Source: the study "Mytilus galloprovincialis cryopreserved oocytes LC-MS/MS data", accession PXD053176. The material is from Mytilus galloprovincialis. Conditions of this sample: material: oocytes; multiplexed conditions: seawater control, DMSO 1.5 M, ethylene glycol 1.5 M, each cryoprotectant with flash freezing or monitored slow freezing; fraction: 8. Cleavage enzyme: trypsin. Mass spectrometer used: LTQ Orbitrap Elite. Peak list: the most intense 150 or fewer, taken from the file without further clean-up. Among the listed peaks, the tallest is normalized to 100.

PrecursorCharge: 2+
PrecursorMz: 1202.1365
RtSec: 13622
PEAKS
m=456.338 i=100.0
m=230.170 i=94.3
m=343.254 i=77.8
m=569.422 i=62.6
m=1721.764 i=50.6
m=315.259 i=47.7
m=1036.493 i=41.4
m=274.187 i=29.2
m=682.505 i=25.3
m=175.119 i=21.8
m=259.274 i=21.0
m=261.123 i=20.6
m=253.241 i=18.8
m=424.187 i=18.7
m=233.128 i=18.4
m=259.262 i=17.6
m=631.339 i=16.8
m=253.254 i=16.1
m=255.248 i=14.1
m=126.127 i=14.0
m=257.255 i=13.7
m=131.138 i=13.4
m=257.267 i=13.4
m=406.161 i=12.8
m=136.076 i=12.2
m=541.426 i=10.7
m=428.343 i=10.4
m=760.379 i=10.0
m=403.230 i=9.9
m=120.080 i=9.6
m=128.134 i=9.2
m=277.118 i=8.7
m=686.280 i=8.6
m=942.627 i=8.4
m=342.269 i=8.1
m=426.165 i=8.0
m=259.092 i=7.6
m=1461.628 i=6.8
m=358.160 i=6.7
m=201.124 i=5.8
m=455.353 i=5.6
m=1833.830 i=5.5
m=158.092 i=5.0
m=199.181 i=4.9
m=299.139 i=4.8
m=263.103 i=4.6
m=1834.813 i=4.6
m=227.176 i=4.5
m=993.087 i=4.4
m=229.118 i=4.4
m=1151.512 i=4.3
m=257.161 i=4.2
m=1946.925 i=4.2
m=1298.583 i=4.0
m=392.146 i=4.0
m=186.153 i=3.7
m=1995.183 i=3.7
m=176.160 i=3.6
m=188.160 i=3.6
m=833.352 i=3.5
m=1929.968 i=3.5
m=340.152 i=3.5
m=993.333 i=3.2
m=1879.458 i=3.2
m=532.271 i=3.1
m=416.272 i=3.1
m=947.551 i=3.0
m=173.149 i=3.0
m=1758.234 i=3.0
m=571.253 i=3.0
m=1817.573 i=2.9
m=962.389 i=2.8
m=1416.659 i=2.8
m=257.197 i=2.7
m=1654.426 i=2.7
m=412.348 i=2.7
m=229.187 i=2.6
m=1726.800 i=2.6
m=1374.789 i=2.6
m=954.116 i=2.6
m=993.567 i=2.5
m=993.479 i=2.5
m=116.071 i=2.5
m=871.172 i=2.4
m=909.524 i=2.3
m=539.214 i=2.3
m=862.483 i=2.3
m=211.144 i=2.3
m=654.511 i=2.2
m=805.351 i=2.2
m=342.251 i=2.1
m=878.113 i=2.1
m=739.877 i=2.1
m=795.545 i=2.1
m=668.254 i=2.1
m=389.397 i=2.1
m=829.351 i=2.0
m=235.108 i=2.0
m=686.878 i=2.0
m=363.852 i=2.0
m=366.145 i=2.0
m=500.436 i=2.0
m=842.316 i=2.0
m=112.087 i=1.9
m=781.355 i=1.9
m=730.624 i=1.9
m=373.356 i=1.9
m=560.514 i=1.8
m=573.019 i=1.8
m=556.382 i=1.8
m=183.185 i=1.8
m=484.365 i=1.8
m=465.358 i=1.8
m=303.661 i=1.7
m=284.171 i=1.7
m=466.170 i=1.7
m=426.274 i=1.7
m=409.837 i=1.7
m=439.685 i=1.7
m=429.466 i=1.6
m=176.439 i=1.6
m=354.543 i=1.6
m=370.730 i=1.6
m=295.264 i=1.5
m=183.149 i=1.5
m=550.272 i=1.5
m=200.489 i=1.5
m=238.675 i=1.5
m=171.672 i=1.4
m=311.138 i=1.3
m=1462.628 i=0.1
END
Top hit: [TMT6plex]-ILLLPYYFDFEEVEEVR
Reliability: confident
Chemical formula: C113[13C]4H172N21[15N]O32
Monoisotopic mass: 2402.2613 Da
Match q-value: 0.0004
From protein: Vitellogenin (MGAL_10B083961, A0A8B6F3S5)
Neutral mass: 2402.258 Da
Assigned peaks:
mz,ion
112.09,imm R-17
120.08,imm F
126.13,reporter ion
128.13,reporter ion
131.14,reporter ion
136.08,imm Y
158.09,y1-17
175.12,y1
183.15,internal LP-28
199.18,internal LL-28
201.12,internal EV-28
211.14,internal LP
227.18,internal LL
229.12,internal EV
230.17,cleaved tag
233.13,internal PY-28
235.11,internal FD-28
257.16,y2-17
259.09,internal EE
261.12,internal PY
263.10,internal FD
274.19,y2
277.12,internal FE
311.14,internal YF
315.26,a1
340.15,internal EEV-18
343.25,b1
358.16,internal EEV
392.15,internal DFE
403.23,y3
406.16,internal FEE
424.19,internal PYY
426.17,internal YFD
428.34,a2
456.34,b2
532.27,y4
539.21,internal FDFE
541.43,a3
569.42,b3
571.25,internal PYYF
631.34,y5
654.51,a4
682.51,b4
686.28,internal PYYFD
760.38,y6
833.35,internal PYYFDF
942.63,b6
1036.49,y8
1151.51,y9
1298.58,y10
1721.76,y13